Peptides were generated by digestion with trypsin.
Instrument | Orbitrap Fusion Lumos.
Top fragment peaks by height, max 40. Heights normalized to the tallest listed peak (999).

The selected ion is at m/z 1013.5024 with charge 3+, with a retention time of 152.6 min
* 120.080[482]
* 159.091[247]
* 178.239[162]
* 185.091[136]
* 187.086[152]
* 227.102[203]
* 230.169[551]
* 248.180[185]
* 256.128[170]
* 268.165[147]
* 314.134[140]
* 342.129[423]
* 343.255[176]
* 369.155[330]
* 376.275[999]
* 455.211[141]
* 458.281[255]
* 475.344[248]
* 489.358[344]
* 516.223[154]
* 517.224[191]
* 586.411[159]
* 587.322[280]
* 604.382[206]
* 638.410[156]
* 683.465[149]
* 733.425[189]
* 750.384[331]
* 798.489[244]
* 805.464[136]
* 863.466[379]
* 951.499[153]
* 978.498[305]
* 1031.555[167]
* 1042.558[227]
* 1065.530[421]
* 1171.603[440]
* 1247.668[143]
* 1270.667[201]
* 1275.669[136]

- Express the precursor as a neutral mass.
  A neutral mass of 3037.485 Da follows from (m/z − 1.00728) × 3.

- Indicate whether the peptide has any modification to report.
  Affirmative: a TMT 6/10/11-plex tag on the N-terminus, deamidation on N6 and a TMT 6/10/11-plex tag on K22.

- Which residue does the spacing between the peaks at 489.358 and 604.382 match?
  A residue mass of 115.027, that of aspartate (D), matches the observed gap of 115.024.

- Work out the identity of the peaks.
  y1 +K(+229.16): 376.275
y2 +I: 489.358
y3 +D: 604.382
y4 +E: 733.425
y6 +SM: 951.499
b1 +(+229.16)-L: 343.255
b2 +D: 458.281
b3 +E: 587.322
b4 +Y: 750.384
b5 +L: 863.466
b6 +N(+0.98): 978.498
b7 +S: 1065.530
b9 +PL: 1275.669
a9: 1247.668
int(SP): 185.091
int(PDE): 342.129
int(LPDE): 455.211
tag ion: 230.169

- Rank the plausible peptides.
  (+229.16)-LDEYLN(+0.98)SPLPDEIDENSMEDIK(+229.16) (probable, 95%)

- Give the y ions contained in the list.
  y1, y2, y3, y4 and y6.

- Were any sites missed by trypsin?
  Zero.